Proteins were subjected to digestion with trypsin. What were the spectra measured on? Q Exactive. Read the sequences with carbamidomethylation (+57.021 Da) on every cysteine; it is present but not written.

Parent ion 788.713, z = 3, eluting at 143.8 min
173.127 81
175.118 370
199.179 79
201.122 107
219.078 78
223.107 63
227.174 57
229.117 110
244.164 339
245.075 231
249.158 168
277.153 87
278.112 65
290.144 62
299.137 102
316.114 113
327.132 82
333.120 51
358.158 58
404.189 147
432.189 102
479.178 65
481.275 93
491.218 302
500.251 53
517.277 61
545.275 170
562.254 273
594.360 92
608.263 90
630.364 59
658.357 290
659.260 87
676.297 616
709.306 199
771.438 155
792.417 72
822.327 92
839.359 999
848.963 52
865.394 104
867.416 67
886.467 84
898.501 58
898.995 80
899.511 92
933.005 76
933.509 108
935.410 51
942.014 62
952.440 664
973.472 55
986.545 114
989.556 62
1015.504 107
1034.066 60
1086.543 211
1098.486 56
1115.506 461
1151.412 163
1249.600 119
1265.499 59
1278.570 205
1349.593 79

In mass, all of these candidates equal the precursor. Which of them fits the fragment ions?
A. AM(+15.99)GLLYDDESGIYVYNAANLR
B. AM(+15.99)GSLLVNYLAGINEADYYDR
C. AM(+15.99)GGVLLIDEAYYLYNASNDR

C

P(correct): 99%
Interpreted peaks:
* 175.118 = y1
* 199.179 = int(LL-28)
* 201.122 = int(ID-28)
* 219.078 = b2
* 227.174 = int(LL)
* 229.117 = int(ID)
* 245.075 = int(DE)
* 249.158 = int(YL-28)
* 277.153 = int(YL)
* 278.112 = int(YN)
* 290.144 = y2
* 299.137 = int(YY-28)
* 316.114 = int(DEA)
* 327.132 = int(YY)
* 333.120 = b4
* 358.158 = int(IDE)
* 404.189 = y3
* 432.189 = b5
* 479.178 = int(DEAY)
* 481.275 = b6-64
* 491.218 = y4
* 517.277 = a6
* 545.275 = b6
* 562.254 = y5
* 594.360 = b7-64
* 630.364 = a7
* 658.357 = b7
* 676.297 = y6
* 771.438 = b8
* 822.327 = y7-17
* 839.359 = y7
* 886.467 = b9
* 935.410 = y8-17
* 952.440 = y8
* 1015.504 = b10
* 1086.543 = b11
* 1098.486 = y9-17
* 1115.506 = y9
* 1249.600 = b12
* 1278.570 = y10
* 1349.593 = y11